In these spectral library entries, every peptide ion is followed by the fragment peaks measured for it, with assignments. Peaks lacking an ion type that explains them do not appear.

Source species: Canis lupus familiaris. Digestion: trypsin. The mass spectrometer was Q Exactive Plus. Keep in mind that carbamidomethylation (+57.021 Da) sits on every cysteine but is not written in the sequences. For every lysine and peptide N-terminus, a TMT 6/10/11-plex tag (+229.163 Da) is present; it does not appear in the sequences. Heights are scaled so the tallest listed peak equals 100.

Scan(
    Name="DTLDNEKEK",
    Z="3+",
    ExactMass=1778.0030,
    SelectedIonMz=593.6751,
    peak_mz=[102.055,230.170,345.198,376.276,431.792,446.244,505.320,553.335,588.003,674.355,717.916,917.443],
    h=[7,100,19,31,9,9,9,36,8,29,11,6],
    label=["imm E","tag ion","b1","y1","y3(2+)","b2","y2","y5(2+)","parent-NH3(3+)","b4","y8(2+)","b6"]
)
Match probability: 99%

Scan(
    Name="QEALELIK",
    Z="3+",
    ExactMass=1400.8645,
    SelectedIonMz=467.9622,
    peak_mz=[102.055,215.139,230.170,243.133,330.233,358.229,376.276,459.275,487.271,489.359,530.313,558.308,602.444,643.395,671.392,713.475,731.479,772.438,800.434,913.515],
    h=[25,5,64,5,3,15,100,7,50,55,8,59,17,5,32,5,7,9,33,5],
    label=["imm E","internal LE-CO","tag ion","internal LE","a1","b1","y1","a2","b2","y2","a3","b3","y3","a4","b4","y4-H2O","y4","a5","b5","b6"]
)
Match probability: 99%

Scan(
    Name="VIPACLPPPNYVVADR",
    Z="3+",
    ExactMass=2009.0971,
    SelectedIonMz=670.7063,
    peak_mz=[133.043,136.076,175.119,195.113,212.103,230.170,301.244,329.238,442.322,467.242,515.770,564.296,610.412,742.448,770.442,883.527,933.478,1030.531,1127.584],
    h=[48,45,46,12,17,93,13,42,100,13,46,20,44,18,53,19,36,36,52],
    label=["imm C(cam)","imm Y","y1","internal PP","internal PN","tag ion","a1","b1","b2","y8(2+)","y9(2+)","y10(2+)","b4","a5","b5","b6","y8","y9","y10"]
)
Match probability: 99%

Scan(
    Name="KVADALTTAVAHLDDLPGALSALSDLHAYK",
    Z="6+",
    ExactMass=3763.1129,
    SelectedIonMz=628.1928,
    peak_mz=[110.072,136.076,155.081,226.118,230.170,251.149,374.220,376.276,436.786,472.297,481.203,531.792,539.339,546.328,588.334,610.377,620.886,622.366,623.856,629.894,656.408,660.710,665.412,667.370,698.408,714.941,715.440,747.431,749.762,750.456,990.554],
    h=[100,17,23,11,25,11,22,39,22,12,12,12,41,12,16,54,12,20,17,13,13,95,25,38,31,13,14,19,24,34,12],
    label=["imm H","imm Y","internal PG","internal PGA","tag ion","internal HL","y4(2+)","y1","b4(2+)","b5(2+)","internal HLDD","y7(2+)","y2","b12(3+)","y8(2+)","y3","b8-H2O(2+)","b14(3+)","y9(2+)","b8(2+)","b9-H2O(2+)","b15(3+)","b9(2+)","y10(2+)","b16(3+)","b10(2+)","b10(2+) 13C","y4","b18(3+)","b11(2+)","b15(2+)"]
)
Match probability: 99%

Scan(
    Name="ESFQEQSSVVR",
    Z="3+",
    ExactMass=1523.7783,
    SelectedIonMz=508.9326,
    peak_mz=[101.071,102.055,112.087,120.081,158.092,175.119,230.170,257.161,274.187,359.212,418.249,460.289,547.319,593.313,675.377,721.372,804.421],
    h=[30,29,9,82,13,55,100,10,11,17,11,16,37,34,14,19,14],
    label=["imm Q","imm E","imm R-NH3","imm F","y1-NH3","y1","tag ion","y2-NH3","y2","b1","a2","y4","y5","b3","y6","b4","y7"]
)
Match probability: 99%

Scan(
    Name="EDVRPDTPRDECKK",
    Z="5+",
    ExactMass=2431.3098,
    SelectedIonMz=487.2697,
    peak_mz=[112.087,230.170,359.212,365.207,376.276,468.257,470.911,471.248,474.240,497.951,511.808,568.644,570.301],
    h=[6,49,11,6,21,16,7,20,100,24,26,26,11],
    label=["imm R-NH3","tag ion","b1","b4(2+)","y1","internal DVRP","b10(3+)","b6(2+)","b2","y8(3+)","y4(2+)","y10(3+)","b8(2+)"]
)
Match probability: 99%